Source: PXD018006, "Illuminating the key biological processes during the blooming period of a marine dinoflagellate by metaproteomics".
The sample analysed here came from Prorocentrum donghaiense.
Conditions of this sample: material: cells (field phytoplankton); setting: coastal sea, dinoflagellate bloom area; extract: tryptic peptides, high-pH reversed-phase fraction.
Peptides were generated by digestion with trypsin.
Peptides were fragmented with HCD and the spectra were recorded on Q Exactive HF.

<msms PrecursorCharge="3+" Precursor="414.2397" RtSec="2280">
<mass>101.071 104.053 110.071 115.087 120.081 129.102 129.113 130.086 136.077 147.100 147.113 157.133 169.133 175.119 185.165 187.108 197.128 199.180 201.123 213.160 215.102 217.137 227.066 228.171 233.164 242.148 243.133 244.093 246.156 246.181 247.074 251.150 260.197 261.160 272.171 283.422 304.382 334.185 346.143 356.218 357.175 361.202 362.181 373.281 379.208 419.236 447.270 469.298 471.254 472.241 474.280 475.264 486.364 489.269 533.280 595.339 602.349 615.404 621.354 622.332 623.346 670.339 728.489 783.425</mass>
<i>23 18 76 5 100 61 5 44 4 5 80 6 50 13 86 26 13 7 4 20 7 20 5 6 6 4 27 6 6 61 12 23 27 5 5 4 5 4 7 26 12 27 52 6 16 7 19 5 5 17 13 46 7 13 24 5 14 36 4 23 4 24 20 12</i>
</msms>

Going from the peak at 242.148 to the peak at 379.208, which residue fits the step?
The step is 137.060; histidine (H) has residue mass 137.059 and matches it.

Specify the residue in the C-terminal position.
The residue is lysine (K).

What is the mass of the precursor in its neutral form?
Neutral mass = 3 × (m/z − 1.00728) = 1239.697 Da.

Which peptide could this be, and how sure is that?
QLHLFLQDVK (0.99)

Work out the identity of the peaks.
imm F	120.081
y1	147.113
imm H	110.071
y2	246.181
y1-H2O	129.102
b3-NH3	362.181
b4-NH3	475.264
y1-NH3	130.086
int(DV-CO)	187.108
b5-NH3	622.332
int(LH)	251.150
a1	101.071
y4-NH3	472.241
b3	379.208
y5	602.349
b4-H2O	474.280
y4	489.269
int(LQD)	357.175
int(DV)	215.102
int(QD)	244.093
int(LF-CO)	233.164
y2-H2O	228.171
int(LF)	261.160
y4-H2O	471.254
b5-H2O	621.354
b2	242.148

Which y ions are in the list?
y1, y2, y4 and y5.

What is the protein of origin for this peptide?
Eukaryotic translation initiation factor 3 subunit L (PCOR1329_LOCUS17706, A0ABN9R8X0, Prorocentrum cordatum), residues 409 to 418.

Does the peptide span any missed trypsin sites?
No missed sites.